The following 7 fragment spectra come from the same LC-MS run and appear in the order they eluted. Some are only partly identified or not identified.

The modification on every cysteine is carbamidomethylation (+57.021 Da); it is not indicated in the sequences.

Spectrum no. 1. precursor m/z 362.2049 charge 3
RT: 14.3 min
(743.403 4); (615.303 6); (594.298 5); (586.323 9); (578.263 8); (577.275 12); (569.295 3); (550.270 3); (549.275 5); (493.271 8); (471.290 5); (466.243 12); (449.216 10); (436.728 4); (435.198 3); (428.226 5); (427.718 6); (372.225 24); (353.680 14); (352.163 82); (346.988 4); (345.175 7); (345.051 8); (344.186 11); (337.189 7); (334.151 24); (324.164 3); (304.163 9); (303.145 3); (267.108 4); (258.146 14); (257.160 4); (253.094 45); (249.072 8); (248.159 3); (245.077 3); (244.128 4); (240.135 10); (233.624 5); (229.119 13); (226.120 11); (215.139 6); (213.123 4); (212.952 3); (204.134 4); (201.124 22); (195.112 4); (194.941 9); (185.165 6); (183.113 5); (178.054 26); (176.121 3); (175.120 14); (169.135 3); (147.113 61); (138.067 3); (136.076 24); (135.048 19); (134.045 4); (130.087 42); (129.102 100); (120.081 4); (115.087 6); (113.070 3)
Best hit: VLEKHETTK - 90%
Modifications: none
Calculated monoisotopic mass: 1083.5924 Da
Mass error: +0.4 ppm
Observed mass: 1083.593 Da
Residues whose order the peaks leave open: H5-T7
Annotation: y1-18 129.10, y1-17 130.09, y1 147.11, a2 185.17, y2 248.16, y7-18(2+) 427.72, y7(2+) 436.73, y8(2+) 493.27, y5 615.30, y6 743.40

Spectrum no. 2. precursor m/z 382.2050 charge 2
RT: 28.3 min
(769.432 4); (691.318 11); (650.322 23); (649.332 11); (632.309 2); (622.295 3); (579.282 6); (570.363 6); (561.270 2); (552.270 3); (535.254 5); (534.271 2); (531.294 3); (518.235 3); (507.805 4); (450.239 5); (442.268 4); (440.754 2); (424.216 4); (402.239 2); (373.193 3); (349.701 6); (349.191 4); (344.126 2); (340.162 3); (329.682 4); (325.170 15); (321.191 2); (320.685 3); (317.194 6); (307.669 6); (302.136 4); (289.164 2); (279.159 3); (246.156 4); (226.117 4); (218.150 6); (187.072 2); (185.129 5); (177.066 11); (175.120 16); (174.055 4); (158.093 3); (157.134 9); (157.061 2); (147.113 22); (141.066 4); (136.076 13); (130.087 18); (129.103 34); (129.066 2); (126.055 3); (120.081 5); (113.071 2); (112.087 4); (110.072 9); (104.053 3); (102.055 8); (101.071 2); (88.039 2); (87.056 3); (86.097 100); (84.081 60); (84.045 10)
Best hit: IAETMAK - 95%
Modifications: none
Calculated monoisotopic mass: 762.3946 Da
Mass error: +1.1 ppm
Observed mass: 762.395 Da
Residues whose order the peaks leave open: none
Annotation: Imm-E-18 84.05, Imm-K-17 84.08, Imm-L/I 86.10, Imm-E 102.06, Imm-M 104.05, y1-18 129.10, y1-17 130.09, y1 147.11, a2 157.13, b2 185.13, y2 218.15, AET internal 302.14, y3 349.19, y4 450.24, y5-18 561.27, y5 579.28, y6-18 632.31, y6 650.32

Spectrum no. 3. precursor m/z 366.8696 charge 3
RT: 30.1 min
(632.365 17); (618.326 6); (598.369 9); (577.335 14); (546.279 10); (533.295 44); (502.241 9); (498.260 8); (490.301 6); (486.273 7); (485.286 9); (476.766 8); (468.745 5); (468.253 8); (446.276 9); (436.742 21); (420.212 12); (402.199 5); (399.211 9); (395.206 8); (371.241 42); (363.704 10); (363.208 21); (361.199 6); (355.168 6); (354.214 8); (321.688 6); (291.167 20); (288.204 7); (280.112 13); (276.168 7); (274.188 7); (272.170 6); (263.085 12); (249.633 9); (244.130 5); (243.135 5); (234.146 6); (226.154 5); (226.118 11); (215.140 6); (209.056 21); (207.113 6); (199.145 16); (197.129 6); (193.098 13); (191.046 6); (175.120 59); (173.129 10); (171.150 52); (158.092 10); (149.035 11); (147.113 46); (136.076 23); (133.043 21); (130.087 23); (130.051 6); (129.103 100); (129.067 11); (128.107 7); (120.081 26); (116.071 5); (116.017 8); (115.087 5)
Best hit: GGGRGARDPVR as its M+1 isotope - 90%
Modifications: none
Calculated monoisotopic mass: 1096.5850 Da
Observed mass: 1097.587 Da (M+1 peak)
Residues whose order the peaks leave open: G1-A6
Annotation: y1-17 158.09, y1 175.12, y2 274.19, y5(2+) 321.69, y3-17 354.21, y3 371.24, y4 486.27

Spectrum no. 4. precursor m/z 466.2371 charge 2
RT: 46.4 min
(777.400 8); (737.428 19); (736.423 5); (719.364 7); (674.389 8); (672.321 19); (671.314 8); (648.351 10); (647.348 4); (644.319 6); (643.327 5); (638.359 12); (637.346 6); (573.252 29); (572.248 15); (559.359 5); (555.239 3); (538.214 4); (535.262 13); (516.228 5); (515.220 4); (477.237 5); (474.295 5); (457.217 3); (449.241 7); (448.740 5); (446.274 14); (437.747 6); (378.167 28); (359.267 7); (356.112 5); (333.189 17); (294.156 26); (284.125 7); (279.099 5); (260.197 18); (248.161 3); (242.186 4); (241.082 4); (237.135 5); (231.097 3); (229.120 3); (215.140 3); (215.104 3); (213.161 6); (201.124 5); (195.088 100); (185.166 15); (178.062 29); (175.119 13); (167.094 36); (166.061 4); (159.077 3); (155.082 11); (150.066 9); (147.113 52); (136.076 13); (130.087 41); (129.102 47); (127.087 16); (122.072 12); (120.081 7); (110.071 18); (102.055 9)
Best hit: GPEILCSR - 50%
Observed mass: 930.460 Da
Annotation: Imm-E 102.06, a2 127.09, b2 155.08, y1 175.12, b3 284.13, y4 535.26, y5 648.35, y6 777.40
Probably mixed in: GHVYDVLK/2 at m/z 465.76, with y1 147.11, b2 195.09, y2 260.20, b3 294.16, y3 359.27, b4 457.22, y4 474.30, b5 572.25, b6 671.31, y6 736.42

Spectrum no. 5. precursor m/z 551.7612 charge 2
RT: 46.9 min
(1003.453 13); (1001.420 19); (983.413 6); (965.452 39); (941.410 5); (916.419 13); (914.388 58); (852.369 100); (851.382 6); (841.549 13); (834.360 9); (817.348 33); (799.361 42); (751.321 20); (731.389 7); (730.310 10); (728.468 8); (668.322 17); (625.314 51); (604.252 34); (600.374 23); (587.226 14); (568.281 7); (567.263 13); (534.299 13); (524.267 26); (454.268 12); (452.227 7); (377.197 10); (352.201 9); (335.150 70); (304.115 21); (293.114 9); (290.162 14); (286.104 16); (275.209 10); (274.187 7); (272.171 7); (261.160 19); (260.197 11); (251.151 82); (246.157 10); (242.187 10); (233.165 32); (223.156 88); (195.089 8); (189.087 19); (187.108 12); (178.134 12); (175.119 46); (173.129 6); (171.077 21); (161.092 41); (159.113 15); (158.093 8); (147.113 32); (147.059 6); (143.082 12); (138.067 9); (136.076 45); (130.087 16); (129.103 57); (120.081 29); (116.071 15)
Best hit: VSVSYDNYR - 90%
Modifications: none
Calculated monoisotopic mass: 1101.5091 Da
Mass error: -1.1 ppm
Observed mass: 1101.508 Da
Residues whose order the peaks leave open: S4-D6, N7-Y8
Annotation: Imm-Y 136.08, y1-17 158.09, a2 159.11, y1 175.12, b2 187.11, y3 452.23, y6 817.35, y7 916.42, y8 1003.45

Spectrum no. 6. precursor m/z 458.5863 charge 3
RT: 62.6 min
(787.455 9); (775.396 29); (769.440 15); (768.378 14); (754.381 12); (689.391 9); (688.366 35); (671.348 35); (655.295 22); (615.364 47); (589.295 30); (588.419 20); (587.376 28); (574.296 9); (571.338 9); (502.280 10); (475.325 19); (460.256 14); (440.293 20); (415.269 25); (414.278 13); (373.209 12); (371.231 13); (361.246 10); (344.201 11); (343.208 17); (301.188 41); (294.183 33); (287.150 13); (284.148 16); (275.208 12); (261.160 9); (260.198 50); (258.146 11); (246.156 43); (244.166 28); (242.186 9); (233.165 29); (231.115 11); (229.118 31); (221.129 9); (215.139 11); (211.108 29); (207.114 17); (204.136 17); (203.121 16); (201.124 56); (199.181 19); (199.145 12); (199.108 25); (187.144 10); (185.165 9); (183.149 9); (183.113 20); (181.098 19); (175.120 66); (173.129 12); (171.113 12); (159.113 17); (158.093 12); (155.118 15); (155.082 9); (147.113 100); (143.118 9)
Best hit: no peptide assigned
Observed mass: 1372.737 Da

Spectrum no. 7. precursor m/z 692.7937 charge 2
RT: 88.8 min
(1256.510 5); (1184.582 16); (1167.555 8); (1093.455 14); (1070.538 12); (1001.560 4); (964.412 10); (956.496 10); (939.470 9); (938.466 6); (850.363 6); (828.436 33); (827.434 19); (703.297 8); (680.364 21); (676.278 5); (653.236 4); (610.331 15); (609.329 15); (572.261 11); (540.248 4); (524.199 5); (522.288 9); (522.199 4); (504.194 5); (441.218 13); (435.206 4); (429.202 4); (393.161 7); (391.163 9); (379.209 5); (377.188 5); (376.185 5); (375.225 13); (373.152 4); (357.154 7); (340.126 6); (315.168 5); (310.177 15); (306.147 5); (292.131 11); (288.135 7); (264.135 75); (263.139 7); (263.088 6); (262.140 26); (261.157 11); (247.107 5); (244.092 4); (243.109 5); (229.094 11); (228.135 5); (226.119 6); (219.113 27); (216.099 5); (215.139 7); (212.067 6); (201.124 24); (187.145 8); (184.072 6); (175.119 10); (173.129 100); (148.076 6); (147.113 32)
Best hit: unidentified
Observed mass: 1383.573 Da

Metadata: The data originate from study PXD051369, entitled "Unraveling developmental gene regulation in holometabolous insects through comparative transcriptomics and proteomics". Sample from Bombyx mori. Enzyme used for proteolysis: trypsin. Fragment spectra were generated by HCD and measured on Orbitrap Exploris 480.